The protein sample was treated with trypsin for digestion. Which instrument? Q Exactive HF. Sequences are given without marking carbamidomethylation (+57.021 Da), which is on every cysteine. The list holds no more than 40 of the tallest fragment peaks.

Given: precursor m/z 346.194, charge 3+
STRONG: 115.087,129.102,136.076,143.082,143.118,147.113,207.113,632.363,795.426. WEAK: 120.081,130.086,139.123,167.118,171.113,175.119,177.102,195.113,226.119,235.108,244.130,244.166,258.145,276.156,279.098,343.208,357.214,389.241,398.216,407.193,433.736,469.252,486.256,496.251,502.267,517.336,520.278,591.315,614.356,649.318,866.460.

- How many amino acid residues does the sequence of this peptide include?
  9 residues long.

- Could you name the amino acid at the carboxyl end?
  K, lysine.

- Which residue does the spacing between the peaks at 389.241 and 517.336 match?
  The two peaks differ by 128.095; this matches lysine (K), residue mass 128.095.

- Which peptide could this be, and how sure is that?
  1. VAAYDKLEK [99%]

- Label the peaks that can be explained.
  y1 +K (147.113), y2 +E (276.156), y3 +L (389.241), y4 +K (517.336), y5 +D (632.363), y6 +Y (795.426), y6 2+ (398.216), y7 +A (866.460), y7 2+ (433.736), y8 2+ +A (469.252), b2 +VA (171.113), y1-H2O (129.102), y1-NH3 (130.086), y2-H2O (258.145), y5-H2O (614.356), a2 (143.118), internal-AA-CO (115.087), internal-AA (143.082), internal-AY-CO (207.113), internal-AY (235.108), internal-DK (244.130), internal-YD (279.098), internal-DKL (357.214), internal-YDK (407.193), internal-DKLE (486.256), internal-YDKL (520.278), Imm-Y (136.076)

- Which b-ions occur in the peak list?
  b2.

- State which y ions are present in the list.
  y1, y2, y3, y4, y5, y6, y7 and y8.